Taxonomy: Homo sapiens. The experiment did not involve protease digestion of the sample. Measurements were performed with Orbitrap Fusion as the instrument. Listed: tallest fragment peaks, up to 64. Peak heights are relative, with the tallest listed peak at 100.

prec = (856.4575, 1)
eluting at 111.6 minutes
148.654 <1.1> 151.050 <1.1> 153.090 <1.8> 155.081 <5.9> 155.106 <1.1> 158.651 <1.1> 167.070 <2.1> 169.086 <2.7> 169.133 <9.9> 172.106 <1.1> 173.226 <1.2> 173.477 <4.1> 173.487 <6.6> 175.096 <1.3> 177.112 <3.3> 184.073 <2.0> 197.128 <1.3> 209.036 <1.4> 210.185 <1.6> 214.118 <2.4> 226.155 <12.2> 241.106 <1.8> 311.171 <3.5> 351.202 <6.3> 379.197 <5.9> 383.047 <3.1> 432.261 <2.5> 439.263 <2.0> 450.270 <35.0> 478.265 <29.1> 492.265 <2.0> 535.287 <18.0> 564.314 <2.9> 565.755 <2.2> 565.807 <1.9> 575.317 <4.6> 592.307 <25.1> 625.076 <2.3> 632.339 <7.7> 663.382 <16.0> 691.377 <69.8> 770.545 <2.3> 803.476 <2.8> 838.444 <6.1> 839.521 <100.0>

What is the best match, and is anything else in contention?
[Gln->pyro-Glu]-QLGPVGGVF [99%]

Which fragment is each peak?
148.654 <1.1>[none] 151.050 <1.1>[none] 153.090 <1.8>[none] 155.081 <5.9>[GP internal] 155.106 <1.1>[none] 158.651 <1.1>[none] 167.070 <2.1>[none] 169.086 <2.7>[none] 169.133 <9.9>[none] 172.106 <1.1>[none] 173.226 <1.2>[none] 173.477 <4.1>[none] 173.487 <6.6>[none] 175.096 <1.3>[none] 177.112 <3.3>[none] 184.073 <2.0>[none] 197.128 <1.3>[a2] 209.036 <1.4>[none] 210.185 <1.6>[none] 214.118 <2.4>[VGG internal] 226.155 <12.2>[none] 241.106 <1.8>[none] 311.171 <3.5>[GPVG internal] 351.202 <6.3>[a4] 379.197 <5.9>[b4] 383.047 <3.1>[none] 432.261 <2.5>[none] 439.263 <2.0>[none] 450.270 <35.0>[a5] 478.265 <29.1>[b5] 492.265 <2.0>[none] 535.287 <18.0>[b6] 564.314 <2.9>[a7] 565.755 <2.2>[none] 565.807 <1.9>[none] 575.317 <4.6>[y6] 592.307 <25.1>[b7] 625.076 <2.3>[none] 632.339 <7.7>[y7] 663.382 <16.0>[a8] 691.377 <69.8>[b8] 770.545 <2.3>[none] 803.476 <2.8>[none] 838.444 <6.1>[precursor-H2O] 839.521 <100.0>[none]

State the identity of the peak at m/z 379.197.
That peak, m/z 379.197, is b4: the first 4 residues (QLGP), charge 1+.